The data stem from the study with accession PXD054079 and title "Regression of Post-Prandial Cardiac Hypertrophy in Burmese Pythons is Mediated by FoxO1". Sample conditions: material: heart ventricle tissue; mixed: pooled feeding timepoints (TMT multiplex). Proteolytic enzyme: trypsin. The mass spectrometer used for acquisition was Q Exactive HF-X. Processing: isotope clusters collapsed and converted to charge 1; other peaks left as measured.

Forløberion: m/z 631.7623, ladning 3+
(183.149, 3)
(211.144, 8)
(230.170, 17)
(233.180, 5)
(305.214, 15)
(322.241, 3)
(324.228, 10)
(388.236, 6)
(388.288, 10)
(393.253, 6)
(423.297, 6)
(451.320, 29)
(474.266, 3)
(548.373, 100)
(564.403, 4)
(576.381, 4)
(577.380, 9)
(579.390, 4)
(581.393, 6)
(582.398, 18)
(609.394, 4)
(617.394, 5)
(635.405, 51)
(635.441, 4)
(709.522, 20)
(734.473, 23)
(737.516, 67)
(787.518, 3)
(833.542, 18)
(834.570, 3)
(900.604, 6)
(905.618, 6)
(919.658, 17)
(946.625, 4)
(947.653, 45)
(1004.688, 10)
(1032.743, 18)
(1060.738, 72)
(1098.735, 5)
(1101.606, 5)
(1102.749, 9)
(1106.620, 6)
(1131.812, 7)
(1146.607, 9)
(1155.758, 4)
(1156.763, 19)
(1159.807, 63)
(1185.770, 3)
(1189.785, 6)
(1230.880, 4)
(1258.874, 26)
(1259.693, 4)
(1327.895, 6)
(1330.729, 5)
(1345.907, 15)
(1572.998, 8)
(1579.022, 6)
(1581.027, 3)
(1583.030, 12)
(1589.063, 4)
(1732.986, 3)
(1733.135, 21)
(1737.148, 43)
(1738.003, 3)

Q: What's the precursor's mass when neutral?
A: Subtract 1.00728 from the m/z and multiply the result by 3: 1892.265 Da.

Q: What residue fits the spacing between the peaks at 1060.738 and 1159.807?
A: Observed difference: 99.069. Matching residue: valine (V). Residue mass: 99.068.

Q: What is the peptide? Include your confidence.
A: (tmtpro)-K(tmtpro)PLIVVSPK(tmtpro) (99%)

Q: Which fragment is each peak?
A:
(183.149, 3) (int(PL-CO))
(211.144, 8) (int(PL))
(230.170, 17) (?)
(233.180, 5) (?)
(305.214, 15) (intact tag)
(322.241, 3) (?)
(324.228, 10) (int(PLI))
(388.236, 6) (?)
(388.288, 10) (?)
(393.253, 6) (?)
(423.297, 6) (int(PLIV))
(451.320, 29) (y1+)
(474.266, 3) (?)
(548.373, 100) (y2+)
(564.403, 4) (?)
(576.381, 4) (?)
(577.380, 9) (?)
(579.390, 4) (?)
(581.393, 6) (?)
(582.398, 18) (?)
(609.394, 4) (int(PLIVVS))
(617.394, 5) (y3-H2O+)
(635.405, 51) (y3+)
(635.441, 4) (?)
(709.522, 20) (a1+)
(734.473, 23) (y4+)
(737.516, 67) (b1+)
(787.518, 3) (?)
(833.542, 18) (y5+)
(834.570, 3) (b2+)
(900.604, 6) (?)
(905.618, 6) (?)
(919.658, 17) (a3+)
(946.625, 4) (y6+)
(947.653, 45) (b3+)
(1004.688, 10) (?)
(1032.743, 18) (a4+)
(1060.738, 72) (b4+)
(1098.735, 5) (?)
(1101.606, 5) (?)
(1102.749, 9) (?)
(1106.620, 6) (?)
(1131.812, 7) (a5+)
(1146.607, 9) (?)
(1155.758, 4) (?)
(1156.763, 19) (y8+)
(1159.807, 63) (b5+)
(1185.770, 3) (?)
(1189.785, 6) (?)
(1230.880, 4) (a6+)
(1258.874, 26) (b6+)
(1259.693, 4) (?)
(1327.895, 6) (b7-H2O+)
(1330.729, 5) (?)
(1345.907, 15) (b7+)
(1572.998, 8) (?)
(1579.022, 6) (?)
(1581.027, 3) (?)
(1583.030, 12) (?)
(1589.063, 4) (?)
(1732.986, 3) (?)
(1733.135, 21) (?)
(1737.148, 43) (?)
(1738.003, 3) (?)

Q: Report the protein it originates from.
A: Probable 2-oxoglutarate dehydrogenase E1 component DHKTD1, mitochondrial (LOC103051773, A0A9F2RDW5), residues 323 to 331.